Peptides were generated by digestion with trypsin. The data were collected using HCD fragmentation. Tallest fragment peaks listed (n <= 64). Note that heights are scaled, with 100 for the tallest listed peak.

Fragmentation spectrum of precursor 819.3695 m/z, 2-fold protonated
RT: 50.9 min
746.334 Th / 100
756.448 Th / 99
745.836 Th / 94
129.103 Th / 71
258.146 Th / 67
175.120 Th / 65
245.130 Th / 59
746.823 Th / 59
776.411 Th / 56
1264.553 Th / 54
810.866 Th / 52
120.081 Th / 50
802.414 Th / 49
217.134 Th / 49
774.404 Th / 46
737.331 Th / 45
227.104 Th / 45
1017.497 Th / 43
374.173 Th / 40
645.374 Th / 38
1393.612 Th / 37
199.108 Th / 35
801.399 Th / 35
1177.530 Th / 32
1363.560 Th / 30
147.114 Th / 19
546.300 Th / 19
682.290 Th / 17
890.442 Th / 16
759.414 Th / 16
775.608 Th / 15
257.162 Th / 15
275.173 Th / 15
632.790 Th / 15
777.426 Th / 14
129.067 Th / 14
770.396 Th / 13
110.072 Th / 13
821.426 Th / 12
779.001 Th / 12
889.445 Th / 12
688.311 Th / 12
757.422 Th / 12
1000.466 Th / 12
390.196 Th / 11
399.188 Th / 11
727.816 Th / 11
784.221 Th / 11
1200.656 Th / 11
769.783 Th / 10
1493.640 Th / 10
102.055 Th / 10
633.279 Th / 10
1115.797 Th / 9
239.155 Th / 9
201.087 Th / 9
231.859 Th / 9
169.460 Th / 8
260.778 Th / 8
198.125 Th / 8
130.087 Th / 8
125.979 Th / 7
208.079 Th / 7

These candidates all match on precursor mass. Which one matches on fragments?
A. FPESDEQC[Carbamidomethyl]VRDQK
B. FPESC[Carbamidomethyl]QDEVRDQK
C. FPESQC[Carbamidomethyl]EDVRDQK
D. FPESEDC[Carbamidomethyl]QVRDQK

Best fit: B
A count of matched b and y ions gives 14 for A, 17 for B, 15 for C and 14 for D.

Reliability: 0.99
Fragment matches:
mz,ion
746.33,y12^2+ iso1
745.84,y12^2+
129.10,y1-H2O
258.15,y2-NH3
245.13,b2
1264.55,y10
810.87,precursor-NH3^2+
120.08,imm. F
217.13,a2
774.40,y6
737.33,y12-NH3^2+
227.10,internal-PE
1017.50,y8
374.17,b3
645.37,y5
1393.61,y11
199.11,internal-PE-CO
1177.53,y9
1363.56,b11
147.11,y1
546.30,y4
682.29,b11^2+
257.16,y2-H2O
275.17,y2
632.79,y10^2+
889.45,y7
688.31,y11-H2O^2+
1000.47,y8-NH3
390.20,y3
102.06,imm. E
130.09,y1-NH3